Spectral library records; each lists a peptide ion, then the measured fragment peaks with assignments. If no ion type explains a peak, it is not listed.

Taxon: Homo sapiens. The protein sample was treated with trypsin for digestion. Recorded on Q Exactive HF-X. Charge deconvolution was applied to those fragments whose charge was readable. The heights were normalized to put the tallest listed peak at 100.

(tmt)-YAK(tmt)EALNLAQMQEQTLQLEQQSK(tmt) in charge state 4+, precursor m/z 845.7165
2160.156,10 [b15-H2O] 1949.062,25 [b13] 1820.018,24 [b12] 1560.921,97 [b10] 1532.926,10 [a10] 1432.861,68 [b9]
1361.824,54 [b8] 1333.829,9 [a8] 1248.739,76 [b7] 1134.695,19 [b6] 1021.611,16 [b5] 961.551,15 [y6]
848.470,22 [y5] 719.429,26 [y4] 702.400,9 [y4-NH3] 591.368,24 [y3] 574.339,9 [y3-NH3] 463.309,46 [y2]
376.277,55 [y1] 260.107,10 [internal-QM] 258.109,12 [internal-QE] 242.151,10 [internal-LQ] 240.099,16 [internal-QE-H2O] 230.171,100 [whole tag]
215.140,26 [internal-TL] 197.129,11 [internal-TL-H2O] 187.145,12 [internal-TL-CO] 136.076,15 [immonium Y] 104.053,9 [immonium M] 102.055,11 [immonium E]
101.071,27 [immonium Q]
Posterior probability: 0.99

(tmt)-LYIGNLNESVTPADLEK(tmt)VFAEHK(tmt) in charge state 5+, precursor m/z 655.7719
1943.108,25 [y13] 1842.059,100 [y12] 1745.006,21 [y11] 1673.975,20 [y10] 1558.942,23 [y9] 1445.859,15 [y8]
1316.814,13 [y7] 1146.641,5 [b8] 1017.596,5 [b7] 959.555,7 [y6] 903.554,17 [b6] 883.513,23 [internal-PADLEK(tmt)]
860.486,24 [y5] 790.469,69 [b5] 762.474,11 [a5] 713.417,24 [y4] 676.426,32 [b4] 642.383,13 [y3]
624.369,6 [y3-H2O] 619.404,29 [b3] 591.409,5 [a3] 513.336,40 [y2] 506.319,43 [b2] 487.310,6 [internal-EK(tmt)]
376.277,43 [y1] 343.255,22 [b1] 315.260,6 [a1] 284.125,17 [internal-PAD] 270.146,5 [internal-TPA] 244.094,12 [internal-NE]
230.171,58 [whole tag] 228.135,5 [internal-NL] 226.083,7 [internal-NE-H2O] 216.099,6 [internal-NE-CO] 201.124,9 [internal-VT] 199.108,6 [internal-TP]
187.108,10 [internal-SV] 183.113,5 [internal-VT-H2O] 172.072,7 [internal-GN] 171.113,6 [internal-IG] 169.098,7 [internal-PA] 159.113,11 [internal-SV-CO]
141.103,7 [internal-PA-CO] 136.076,9 [immonium Y] 120.081,22 [immonium F] 110.072,22 [immonium H] 102.055,7 [immonium E]
Posterior probability: 0.99